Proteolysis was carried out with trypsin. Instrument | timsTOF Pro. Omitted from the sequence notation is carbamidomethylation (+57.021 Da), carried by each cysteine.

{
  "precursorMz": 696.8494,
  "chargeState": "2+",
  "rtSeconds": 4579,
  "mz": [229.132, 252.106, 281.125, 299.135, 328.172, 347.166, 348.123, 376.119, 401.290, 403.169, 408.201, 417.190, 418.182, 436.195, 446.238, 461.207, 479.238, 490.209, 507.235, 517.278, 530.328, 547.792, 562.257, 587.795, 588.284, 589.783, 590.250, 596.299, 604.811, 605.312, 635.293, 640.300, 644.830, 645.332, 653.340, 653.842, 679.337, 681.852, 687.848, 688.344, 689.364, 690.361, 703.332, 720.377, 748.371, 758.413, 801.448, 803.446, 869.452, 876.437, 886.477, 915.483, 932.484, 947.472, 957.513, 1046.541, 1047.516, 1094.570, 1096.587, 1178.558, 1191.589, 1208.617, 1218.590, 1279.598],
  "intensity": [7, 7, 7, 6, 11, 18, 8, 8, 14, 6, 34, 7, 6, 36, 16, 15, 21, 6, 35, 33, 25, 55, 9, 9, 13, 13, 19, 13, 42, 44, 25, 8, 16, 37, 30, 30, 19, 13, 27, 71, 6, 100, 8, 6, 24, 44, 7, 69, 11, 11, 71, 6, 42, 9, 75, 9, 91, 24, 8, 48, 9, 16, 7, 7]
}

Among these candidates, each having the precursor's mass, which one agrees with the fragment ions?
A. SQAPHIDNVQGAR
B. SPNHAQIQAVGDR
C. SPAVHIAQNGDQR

Answer: B, SPNHAQIQAVGDR. b and y ions matched: 2 for A, 21 for B and 4 for C.

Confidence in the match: 99%
Peak identities: 347.17 [y3], 446.24 [y4], 517.28 [y5], 645.33 [y6], 758.41 [y7], 886.48 [y8], 957.51 [y9], 1094.57 [y10], 547.79 [y10^2], 1208.62 [y11], 604.81 [y11^2], 653.34 [y12^2], 299.14 [b3], 436.20 [b4], 507.24 [b5], 635.29 [b6], 748.37 [b7], 876.44 [b8], 947.47 [b9], 1046.54 [b10], 1218.59 [b12], 869.45 [y8-17], 1191.59 [y11-17], 596.30 [y11-17^2], 644.83 [y12-17^2], 281.13 [b3-18], 418.18 [b4-18], 490.21 [b5-17], 408.20 [a4], 479.24 [a5], 720.38 [a7], 687.85 [precursor-18^2], 688.34 [precursor-17^2], 605.31 [y11^2 iso1], 653.84 [y12^2 iso1]